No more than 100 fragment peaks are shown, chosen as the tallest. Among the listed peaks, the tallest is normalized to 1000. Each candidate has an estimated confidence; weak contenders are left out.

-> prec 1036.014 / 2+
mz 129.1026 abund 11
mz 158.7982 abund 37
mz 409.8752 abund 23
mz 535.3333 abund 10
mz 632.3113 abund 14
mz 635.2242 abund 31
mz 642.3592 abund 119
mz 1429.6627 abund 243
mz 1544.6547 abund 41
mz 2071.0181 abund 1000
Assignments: 632.3113 [y6]; 1429.6627 [y13]; 642.3592 [b5]; 2071.0181 [p]
Top hit: KVWLDPNETNEIANANSR (0.60)
Neutral mass: 2070.013 Da

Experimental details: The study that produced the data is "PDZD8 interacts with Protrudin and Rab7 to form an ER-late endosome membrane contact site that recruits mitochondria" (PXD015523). The sample was taken from Homo sapiens. Conditions of this sample: strain: HCT116; material: cells; treatment: DSP crosslinking; extract: immunoprecipitation, on-bead tryptic digest. Digestion: trypsin. Tandem mass spectra were obtained on Q Exactive Plus. These are deconvoluted peaks, so an ion of higher charge, the precursor included, can appear at its 1+ m/z.